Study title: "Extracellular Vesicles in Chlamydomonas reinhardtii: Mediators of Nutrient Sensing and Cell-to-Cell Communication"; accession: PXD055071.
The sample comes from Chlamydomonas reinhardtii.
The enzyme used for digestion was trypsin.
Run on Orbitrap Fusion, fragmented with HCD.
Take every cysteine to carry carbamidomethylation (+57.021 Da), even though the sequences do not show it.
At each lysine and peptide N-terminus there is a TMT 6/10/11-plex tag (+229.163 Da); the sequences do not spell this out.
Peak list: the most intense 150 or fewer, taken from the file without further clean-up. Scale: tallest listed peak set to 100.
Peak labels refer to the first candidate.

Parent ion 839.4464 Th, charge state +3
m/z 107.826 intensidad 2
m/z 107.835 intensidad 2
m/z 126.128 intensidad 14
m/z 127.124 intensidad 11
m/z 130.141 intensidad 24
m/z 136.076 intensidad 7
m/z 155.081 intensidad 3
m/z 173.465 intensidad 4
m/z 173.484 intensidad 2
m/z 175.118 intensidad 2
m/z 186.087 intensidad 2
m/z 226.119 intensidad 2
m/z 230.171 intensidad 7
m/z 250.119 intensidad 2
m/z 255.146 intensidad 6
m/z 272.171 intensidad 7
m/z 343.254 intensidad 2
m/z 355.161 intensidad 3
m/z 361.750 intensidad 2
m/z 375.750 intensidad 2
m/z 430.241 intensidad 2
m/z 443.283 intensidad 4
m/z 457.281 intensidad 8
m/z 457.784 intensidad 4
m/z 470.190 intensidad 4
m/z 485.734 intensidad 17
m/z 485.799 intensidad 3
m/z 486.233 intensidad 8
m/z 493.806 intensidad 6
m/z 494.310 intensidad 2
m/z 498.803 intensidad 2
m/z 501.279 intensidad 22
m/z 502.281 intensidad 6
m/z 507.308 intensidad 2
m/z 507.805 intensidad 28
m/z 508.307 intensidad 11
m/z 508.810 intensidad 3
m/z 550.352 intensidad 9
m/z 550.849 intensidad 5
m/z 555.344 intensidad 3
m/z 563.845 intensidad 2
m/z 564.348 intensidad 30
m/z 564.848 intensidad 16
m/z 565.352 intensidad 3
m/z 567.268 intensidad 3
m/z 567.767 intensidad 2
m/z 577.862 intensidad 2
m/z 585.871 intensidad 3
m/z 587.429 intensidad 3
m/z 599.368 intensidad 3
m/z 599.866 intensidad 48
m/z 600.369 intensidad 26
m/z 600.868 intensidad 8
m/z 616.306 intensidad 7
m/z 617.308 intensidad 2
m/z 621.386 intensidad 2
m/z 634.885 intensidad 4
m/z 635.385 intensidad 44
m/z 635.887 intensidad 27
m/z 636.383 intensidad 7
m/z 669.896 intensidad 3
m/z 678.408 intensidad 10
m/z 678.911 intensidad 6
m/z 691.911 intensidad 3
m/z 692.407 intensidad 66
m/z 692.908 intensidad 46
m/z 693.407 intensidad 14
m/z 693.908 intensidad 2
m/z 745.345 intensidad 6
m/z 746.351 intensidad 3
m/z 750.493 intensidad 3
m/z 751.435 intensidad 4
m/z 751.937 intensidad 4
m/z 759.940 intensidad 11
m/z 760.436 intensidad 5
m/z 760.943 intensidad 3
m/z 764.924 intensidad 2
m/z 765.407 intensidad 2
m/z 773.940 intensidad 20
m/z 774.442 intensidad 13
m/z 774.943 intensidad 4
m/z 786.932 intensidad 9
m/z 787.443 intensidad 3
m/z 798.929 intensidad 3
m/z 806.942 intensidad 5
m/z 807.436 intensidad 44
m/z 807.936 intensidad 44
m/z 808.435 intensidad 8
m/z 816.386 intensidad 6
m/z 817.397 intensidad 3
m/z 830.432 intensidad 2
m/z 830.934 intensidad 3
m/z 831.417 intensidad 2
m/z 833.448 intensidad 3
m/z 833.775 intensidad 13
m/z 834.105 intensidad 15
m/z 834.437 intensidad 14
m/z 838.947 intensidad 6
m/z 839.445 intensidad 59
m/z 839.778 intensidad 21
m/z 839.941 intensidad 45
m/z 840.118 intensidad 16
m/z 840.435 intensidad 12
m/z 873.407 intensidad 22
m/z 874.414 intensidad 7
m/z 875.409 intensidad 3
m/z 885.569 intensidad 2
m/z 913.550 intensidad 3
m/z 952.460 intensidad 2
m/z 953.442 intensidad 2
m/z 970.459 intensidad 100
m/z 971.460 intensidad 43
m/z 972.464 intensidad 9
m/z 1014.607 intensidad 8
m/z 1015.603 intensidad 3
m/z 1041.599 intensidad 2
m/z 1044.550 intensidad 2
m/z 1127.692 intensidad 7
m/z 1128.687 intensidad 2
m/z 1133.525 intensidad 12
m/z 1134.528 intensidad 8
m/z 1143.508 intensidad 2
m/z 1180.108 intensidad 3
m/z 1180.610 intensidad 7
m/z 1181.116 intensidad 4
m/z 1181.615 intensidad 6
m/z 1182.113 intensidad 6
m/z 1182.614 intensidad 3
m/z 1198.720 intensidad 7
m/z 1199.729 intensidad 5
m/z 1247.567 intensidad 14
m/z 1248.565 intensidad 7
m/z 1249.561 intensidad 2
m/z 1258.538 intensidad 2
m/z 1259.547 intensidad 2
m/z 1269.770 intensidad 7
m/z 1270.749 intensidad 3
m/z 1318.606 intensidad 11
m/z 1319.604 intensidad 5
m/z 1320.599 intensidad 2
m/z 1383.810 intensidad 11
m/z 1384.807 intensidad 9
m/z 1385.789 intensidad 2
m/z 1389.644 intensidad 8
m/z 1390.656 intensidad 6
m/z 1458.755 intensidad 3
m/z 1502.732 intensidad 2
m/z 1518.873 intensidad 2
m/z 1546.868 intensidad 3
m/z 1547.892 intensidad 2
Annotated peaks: y1+ +R = 175.118, y2+ +P = 272.171, y4+ +SA = 430.241, y5+ +A = 501.279, y6+ +D = 616.306, y7+ +E = 745.345, y8+ +A = 816.386, y9+ +G = 873.407, y10+ +P = 970.459, y10++ = 485.734, y11+ +Y = 1133.525, y11++ = 567.268, y12+ +N = 1247.567, y13+ +A = 1318.606, y14+ +A = 1389.644, y15+ +I = 1502.732, b1+ +K = 587.429, b2+ +Y = 750.493, b2++ = 375.750, b3+ +Y = 913.550, b3++ = 457.281, b4+ +T = 1014.607, b4++ = 507.805, b5+ +I = 1127.692, b5++ = 564.348, b6+ +A = 1198.720, b6++ = 599.866, b7+ +A = 1269.770, b7++ = 635.385, b8+ +N = 1383.810, b8++ = 692.407, b9+ +Y = 1546.868, b9++ = 773.940, y2-NH3+ = 255.146, y10-NH3+ = 953.442, b4-H2O++ = 498.803, b5-H2O++ = 555.344, a3+ = 885.569, a9+ = 1518.873, parent-H2O+++ = 833.448, parent-NH3+++ = 833.775, parent+++ = 839.445, int(PG) = 155.081, int(AN) = 186.087, int(PGA) = 226.119, int(PGAE) = 355.161, int(PGAED) = 470.190, immonium Y = 136.076, tag ion = 230.171, tag reporter = 126.128, tag reporter = 127.124, tag reporter = 130.141, b3++ isotope = 457.784, y10++ isotope = 486.233, y5+ isotope = 502.281, b4++ isotope = 508.307, b4++ 2nd isotope = 508.810, b5++ isotope = 564.848, b5++ 2nd isotope = 565.352, y11++ isotope = 567.767, b6++ isotope = 600.369, b6++ 2nd isotope = 600.868, y6+ isotope = 617.308, b7++ isotope = 635.887, b8++ isotope = 692.908, b8++ 2nd isotope = 693.407, b8++ 3rd isotope = 693.908, y7+ isotope = 746.351, b9++ isotope = 774.442, b9++ 2nd isotope = 774.943, parent-NH3+++ isotope = 834.105, parent-NH3+++ 2nd isotope = 834.437, parent+++ isotope = 839.778, parent+++ 2nd isotope = 840.118, y9+ isotope = 874.414, y9+ 2nd isotope = 875.409, y10+ isotope = 971.460, y10+ 2nd isotope = 972.464, b4+ isotope = 1015.603, b5+ isotope = 1128.687, y11+ isotope = 1134.528, b6+ isotope = 1199.729, y12+ isotope = 1248.565, y12+ 2nd isotope = 1249.561, y13+ isotope = 1319.604, y13+ 2nd isotope = 1320.599, b8+ isotope = 1384.807, y14+ isotope = 1390.656
Call: KYYTIAANYPGAEDASAPR
Est. probability: 0.99
Modified residues: only the fixed ones; Monoisotopic mass: 2515.3113 Da; Error: +2.4 ppm; Intensity explained: 75%; Bond coverage: 17 of 18; From protein: SRCR domain-containing protein (CHLRE_06g296300v5, A0A2K3DQM2); Residues: 97-115; Species: Chlamydomonas reinhardtii; Observed mass: 2515.317 Da; Residues the ladder does not order: S16-A17